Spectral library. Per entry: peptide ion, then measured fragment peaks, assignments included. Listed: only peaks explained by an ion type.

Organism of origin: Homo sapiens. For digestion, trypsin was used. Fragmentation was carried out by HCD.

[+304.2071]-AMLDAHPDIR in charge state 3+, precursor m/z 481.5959
    110.0711; 100 <Imm-H>
    112.0870; 1 <Imm-R-NH3>
    158.0923; 3 <y(1)-NH3+>
    175.1187; 19 <y(1)+>
    181.1082; 6 <internal AH-CO>
    201.1232; 2 <internal LD-CO>
    209.1030; 11 <internal AH>
    213.0868; 6 <internal PD>
    229.1181; 3 <internal LD>
    235.1189; 1 <internal HP>
    250.6446; 2 <y(4)++>
    271.1761; 5 <y(2)-NH3+>
    288.2025; 93 <y(2)+>
    305.2159; 3 <intact tag>
    319.1746; 3 <y(5)++>
    324.1310; 2 <internal DAH>
    326.1709; 2 <internal PDI>
    348.2575; 2 <a(1)+>
    350.1449; 1 <internal HPD>
    360.1577; 1 <internal MLD>
    376.2527; 17 <b(1)+>
    386.2029; 2 <y(3)-NH3+>
    403.2292; 3 <y(3)+>
    479.2977; 2 <a(2)+>
    483.2552; 5 <y(4)-NH3+>
    500.2817; 34 <y(4)+>
    507.2927; 23 <b(2)+>
    578.2926; 1 <b(8)++>
    592.3797; 1 <a(3)+>
    620.3759; 6 <b(3)+>
    637.3405; 5 <y(5)+>
    708.3770; 8 <y(6)+>
    735.4028; 45 <b(4)+>
    778.4450; 3 <a(5)+>
    806.4412; 17 <b(5)+>
    823.4036; 7 <y(7)+>
    936.4870; 4 <y(8)+>
    1067.5271; 3 <y(9)+>
How sure: very high

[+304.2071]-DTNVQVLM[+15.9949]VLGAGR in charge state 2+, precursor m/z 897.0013
    112.0869; 3 <Imm-R-NH3>
    158.0923; 4 <y(1)-NH3+>
    175.1188; 11 <y(1)+>
    305.2152; 6 <intact tag>
    360.1980; 8 <y(4)+>
    420.2427; 15 <b(1)+>
    473.2825; 7 <y(5)+>
    521.2892; 4 <b(2)+>
    572.3506; 6 <y(6)+>
    635.3324; 14 <b(3)+>
    655.3896; 5 <y(7)-CH4SO+>
    706.4057; 7 <a(4)+>
    734.4000; 12 <b(4)+>
    768.4721; 6 <y(8)-CH4SO+>
    834.4634; 3 <a(5)+>
    862.4565; 17 <b(5)+>
    864.9990; 100 <parent-CH4SO++>
    867.5410; 5 <y(9)-CH4SO+>
    933.5327; 6 <a(6)+>
    961.5267; 14 <b(6)+>
    995.5977; 9 <y(10)-CH4SO+>
    1074.6117; 7 <b(7)+>
    1094.6652; 5 <y(11)-CH4SO+>
    1208.7111; 5 <y(12)-CH4SO+>
    1309.7562; 28 <y(13)-CH4SO+>
    1373.7546; 3 <y(13)+>
How sure: very high